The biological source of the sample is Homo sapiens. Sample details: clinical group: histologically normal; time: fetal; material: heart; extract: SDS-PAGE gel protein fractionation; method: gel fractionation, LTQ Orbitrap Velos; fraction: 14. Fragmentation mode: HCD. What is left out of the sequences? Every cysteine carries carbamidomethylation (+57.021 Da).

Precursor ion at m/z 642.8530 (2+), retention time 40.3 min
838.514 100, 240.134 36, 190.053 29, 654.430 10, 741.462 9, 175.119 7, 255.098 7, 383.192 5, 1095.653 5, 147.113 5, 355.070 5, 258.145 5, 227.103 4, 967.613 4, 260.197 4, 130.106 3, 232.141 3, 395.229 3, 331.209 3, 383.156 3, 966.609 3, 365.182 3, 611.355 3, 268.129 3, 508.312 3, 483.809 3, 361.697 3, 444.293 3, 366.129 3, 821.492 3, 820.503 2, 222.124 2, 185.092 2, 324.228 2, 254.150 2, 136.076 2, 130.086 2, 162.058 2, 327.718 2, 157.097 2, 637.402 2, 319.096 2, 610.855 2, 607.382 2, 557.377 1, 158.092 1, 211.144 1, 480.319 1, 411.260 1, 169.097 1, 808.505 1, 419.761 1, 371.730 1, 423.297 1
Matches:
- [Acetyl]-M[Oxidation]EKPSPLLVGR: 99%
Modifications: acetylation on the N-terminus and oxidation on M1 | Error: +0.5 ppm | Explained intensity: 84% | Bonds covered: 10 of 10
Fragment assignments: internal-VG 157.097 | y1-17 158.092 | a1 162.058 | y1 175.119 | internal-PS 185.092 | b1 190.053 | internal-PL 211.144 | y2 232.141 | internal-EK-18 240.134 | b2-64 255.098 | internal-EK 258.145 | b2 319.096 | internal-PLL 324.228 | y6^2 327.718 | y3 331.209 | b3-64 383.192 | internal-PSPL 395.229 | internal-SPLL 411.260 | y8^2 419.761 | internal-PLLV 423.297 | y4 444.293 | internal-PLLVG 480.319 | y9^2 483.809 | internal-PSPLL 508.312 | y5 557.377 | internal-PSPLLV 607.382 | parent-64^2 610.855 | y6-17 637.402 | y6 654.430 | y7 741.462 | y8-18 820.503 | y8-17 821.492 | y8 838.514 | y9 966.609 | y9 isotope 967.613 | y10 1095.653